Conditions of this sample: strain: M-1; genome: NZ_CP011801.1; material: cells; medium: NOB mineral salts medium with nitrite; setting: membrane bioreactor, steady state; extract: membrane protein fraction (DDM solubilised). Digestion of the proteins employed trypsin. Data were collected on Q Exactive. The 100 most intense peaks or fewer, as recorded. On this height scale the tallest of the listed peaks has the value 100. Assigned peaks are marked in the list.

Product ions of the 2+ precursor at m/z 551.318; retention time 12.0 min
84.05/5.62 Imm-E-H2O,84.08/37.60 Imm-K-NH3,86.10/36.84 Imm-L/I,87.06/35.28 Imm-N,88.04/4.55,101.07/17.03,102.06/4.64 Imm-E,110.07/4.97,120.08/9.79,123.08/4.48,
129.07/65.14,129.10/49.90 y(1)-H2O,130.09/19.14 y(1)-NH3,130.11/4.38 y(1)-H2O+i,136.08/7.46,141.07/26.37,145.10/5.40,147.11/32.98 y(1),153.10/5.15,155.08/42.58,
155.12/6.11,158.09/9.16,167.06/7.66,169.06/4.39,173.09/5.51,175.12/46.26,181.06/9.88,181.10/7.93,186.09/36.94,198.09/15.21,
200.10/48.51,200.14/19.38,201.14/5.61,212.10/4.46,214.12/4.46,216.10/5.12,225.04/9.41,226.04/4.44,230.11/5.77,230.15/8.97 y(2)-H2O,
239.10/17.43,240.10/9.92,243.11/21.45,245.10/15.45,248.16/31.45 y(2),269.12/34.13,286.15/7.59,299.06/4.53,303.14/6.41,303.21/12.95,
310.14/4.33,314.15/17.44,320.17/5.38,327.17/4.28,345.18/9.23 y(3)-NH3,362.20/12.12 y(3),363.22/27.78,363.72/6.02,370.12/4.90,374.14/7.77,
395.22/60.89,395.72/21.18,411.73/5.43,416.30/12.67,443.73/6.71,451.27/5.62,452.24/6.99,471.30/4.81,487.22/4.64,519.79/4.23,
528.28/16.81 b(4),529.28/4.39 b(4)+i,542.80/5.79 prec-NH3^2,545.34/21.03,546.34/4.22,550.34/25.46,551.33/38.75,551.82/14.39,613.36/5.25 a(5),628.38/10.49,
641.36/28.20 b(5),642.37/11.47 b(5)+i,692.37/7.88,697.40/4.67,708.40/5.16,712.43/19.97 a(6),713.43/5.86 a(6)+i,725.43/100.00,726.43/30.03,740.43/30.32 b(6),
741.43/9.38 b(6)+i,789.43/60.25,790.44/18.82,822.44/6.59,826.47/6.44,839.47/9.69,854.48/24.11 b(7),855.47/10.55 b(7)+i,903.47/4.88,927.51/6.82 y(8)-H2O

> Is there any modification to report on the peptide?
No modifications to list.

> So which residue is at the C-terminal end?
Lysine (K)

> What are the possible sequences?
RLEELVNTK
Conf.: 95%
Could also be: none in contention

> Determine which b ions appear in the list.
b4, b5, b6 and b7.